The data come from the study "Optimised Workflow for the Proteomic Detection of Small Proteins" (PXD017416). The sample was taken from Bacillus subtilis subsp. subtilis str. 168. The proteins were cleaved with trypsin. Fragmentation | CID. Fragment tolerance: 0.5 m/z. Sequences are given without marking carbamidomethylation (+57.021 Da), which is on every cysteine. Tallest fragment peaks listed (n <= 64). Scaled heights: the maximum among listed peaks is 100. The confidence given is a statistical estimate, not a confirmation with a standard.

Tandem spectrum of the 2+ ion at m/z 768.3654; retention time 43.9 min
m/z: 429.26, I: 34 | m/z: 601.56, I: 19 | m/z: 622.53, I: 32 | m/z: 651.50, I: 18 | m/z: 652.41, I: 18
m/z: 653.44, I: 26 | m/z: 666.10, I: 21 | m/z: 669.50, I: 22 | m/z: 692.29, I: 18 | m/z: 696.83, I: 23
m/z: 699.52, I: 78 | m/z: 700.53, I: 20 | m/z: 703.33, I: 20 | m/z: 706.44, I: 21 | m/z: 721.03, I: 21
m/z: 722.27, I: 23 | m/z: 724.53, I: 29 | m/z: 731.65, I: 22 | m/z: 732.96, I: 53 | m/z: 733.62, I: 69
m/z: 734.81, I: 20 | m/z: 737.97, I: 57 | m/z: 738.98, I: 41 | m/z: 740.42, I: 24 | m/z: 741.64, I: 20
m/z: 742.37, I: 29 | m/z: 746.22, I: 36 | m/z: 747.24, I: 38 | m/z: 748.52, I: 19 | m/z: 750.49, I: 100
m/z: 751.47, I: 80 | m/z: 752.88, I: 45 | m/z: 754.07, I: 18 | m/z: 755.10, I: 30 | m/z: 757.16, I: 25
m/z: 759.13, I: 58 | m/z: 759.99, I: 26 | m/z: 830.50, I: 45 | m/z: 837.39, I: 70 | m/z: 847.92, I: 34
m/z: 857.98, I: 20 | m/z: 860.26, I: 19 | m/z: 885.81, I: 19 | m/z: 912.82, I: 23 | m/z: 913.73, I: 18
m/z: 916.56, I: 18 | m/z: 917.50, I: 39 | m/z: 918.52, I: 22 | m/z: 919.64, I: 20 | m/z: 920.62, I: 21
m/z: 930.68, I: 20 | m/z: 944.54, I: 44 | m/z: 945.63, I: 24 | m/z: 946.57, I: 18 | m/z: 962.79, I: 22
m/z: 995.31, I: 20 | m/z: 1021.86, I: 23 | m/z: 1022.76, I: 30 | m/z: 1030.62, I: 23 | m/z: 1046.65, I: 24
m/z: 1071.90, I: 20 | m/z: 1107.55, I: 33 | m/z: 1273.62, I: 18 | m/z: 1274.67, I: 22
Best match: (+26.02)-MAEAYNMPVENIK, doubtful, 25%
Precursor neutral mass: 1534.716 Da
Explained peaks:
m/z: 429.26, I: 34, ann: b4 | m/z: 601.56, I: 19, ann: none | m/z: 622.53, I: 32, ann: none | m/z: 651.50, I: 18, ann: none | m/z: 652.41, I: 18, ann: none
m/z: 653.44, I: 26, ann: none | m/z: 666.10, I: 21, ann: none | m/z: 669.50, I: 22, ann: none | m/z: 692.29, I: 18, ann: none | m/z: 696.83, I: 23, ann: none
m/z: 699.52, I: 78, ann: y6 | m/z: 700.53, I: 20, ann: y6 M+1 | m/z: 703.33, I: 20, ann: none | m/z: 706.44, I: 21, ann: b6 | m/z: 721.03, I: 21, ann: none
m/z: 722.27, I: 23, ann: none | m/z: 724.53, I: 29, ann: none | m/z: 731.65, I: 22, ann: none | m/z: 732.96, I: 53, ann: none | m/z: 733.62, I: 69, ann: none
m/z: 734.81, I: 20, ann: none | m/z: 737.97, I: 57, ann: none | m/z: 738.98, I: 41, ann: none | m/z: 740.42, I: 24, ann: none | m/z: 741.64, I: 20, ann: none
m/z: 742.37, I: 29, ann: none | m/z: 746.22, I: 36, ann: none | m/z: 747.24, I: 38, ann: none | m/z: 748.52, I: 19, ann: none | m/z: 750.49, I: 100, ann: none
m/z: 751.47, I: 80, ann: none | m/z: 752.88, I: 45, ann: none | m/z: 754.07, I: 18, ann: none | m/z: 755.10, I: 30, ann: none | m/z: 757.16, I: 25, ann: none
m/z: 759.13, I: 58, ann: parent-H2O++ | m/z: 759.99, I: 26, ann: none | m/z: 830.50, I: 45, ann: y7 | m/z: 837.39, I: 70, ann: b7 | m/z: 847.92, I: 34, ann: none
m/z: 857.98, I: 20, ann: none | m/z: 860.26, I: 19, ann: none | m/z: 885.81, I: 19, ann: none | m/z: 912.82, I: 23, ann: none | m/z: 913.73, I: 18, ann: none
m/z: 916.56, I: 18, ann: none | m/z: 917.50, I: 39, ann: none | m/z: 918.52, I: 22, ann: none | m/z: 919.64, I: 20, ann: none | m/z: 920.62, I: 21, ann: none
m/z: 930.68, I: 20, ann: none | m/z: 944.54, I: 44, ann: y8 | m/z: 945.63, I: 24, ann: y8 M+1 | m/z: 946.57, I: 18, ann: none | m/z: 962.79, I: 22, ann: none
m/z: 995.31, I: 20, ann: none | m/z: 1021.86, I: 23, ann: none | m/z: 1022.76, I: 30, ann: none | m/z: 1030.62, I: 23, ann: none | m/z: 1046.65, I: 24, ann: none
m/z: 1071.90, I: 20, ann: none | m/z: 1107.55, I: 33, ann: y9 | m/z: 1273.62, I: 18, ann: none | m/z: 1274.67, I: 22, ann: none